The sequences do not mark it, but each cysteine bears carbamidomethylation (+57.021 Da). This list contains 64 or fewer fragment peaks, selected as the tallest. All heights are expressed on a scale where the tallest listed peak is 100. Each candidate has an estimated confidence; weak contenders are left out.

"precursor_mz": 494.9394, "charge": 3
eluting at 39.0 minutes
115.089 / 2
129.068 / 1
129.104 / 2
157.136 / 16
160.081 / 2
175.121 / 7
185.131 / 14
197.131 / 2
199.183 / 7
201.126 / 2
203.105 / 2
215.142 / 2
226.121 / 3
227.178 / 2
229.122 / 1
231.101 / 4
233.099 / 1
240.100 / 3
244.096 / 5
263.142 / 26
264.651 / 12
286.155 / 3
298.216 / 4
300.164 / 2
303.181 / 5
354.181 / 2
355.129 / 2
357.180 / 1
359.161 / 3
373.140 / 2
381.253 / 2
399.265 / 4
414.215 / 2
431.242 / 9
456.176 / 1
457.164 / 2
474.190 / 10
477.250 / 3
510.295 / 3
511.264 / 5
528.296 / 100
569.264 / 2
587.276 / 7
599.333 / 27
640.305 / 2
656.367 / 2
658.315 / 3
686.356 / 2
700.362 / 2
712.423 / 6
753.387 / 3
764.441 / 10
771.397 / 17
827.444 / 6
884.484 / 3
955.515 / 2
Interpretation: ALITQ(+0.98)QDLAPQQR (prob. 0.65) / ALITQQ(+0.98)DLAPQQR (prob. 0.30)
The doubt is over which residue is modified.
Protein match: Tumor necrosis factor receptor superfamily member 10B (TNFRSF10B, O14763)
Organism: Homo sapiens
Precursor neutral mass: 1481.796 Da
Peak assignments under the best match:
175.121 → y1 +R
303.181 → y2 +Q
431.242 → y3 +Q
528.296 → y4 +P
264.651 → y4^2
599.333 → y5 +A
712.423 → y6 +L
827.444 → y7 +D
185.131 → b2 +AL
298.216 → b3 +I
399.265 → b4 +T
656.367 → b6 +Q(+0.98)Q
771.397 → b7 +D
884.484 → b8 +L
955.515 → b9 +A
286.155 → y2-NH3
414.215 → y3-NH3
511.264 → y4-NH3
381.253 → b4-H2O
510.295 → b5-H2O
753.387 → b7-H2O
157.136 → a2
197.131 → IT-H2O internal
199.183 → LI-CO internal
201.126 → DL-CO internal
203.105 → TQ(+0.98)-CO internal
215.142 → IT internal
226.121 → PQ internal
227.178 → LI internal
229.122 → DL internal
231.101 → TQ(+0.98) internal
244.096 → QD internal
354.181 → PQQ internal
357.180 → QDL internal
359.161 → TQ(+0.98)Q internal
373.140 → Q(+0.98)QD internal
474.190 → TQ(+0.98)QD internal

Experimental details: This sample is of Homo sapiens origin. The method of fragmentation was HCD.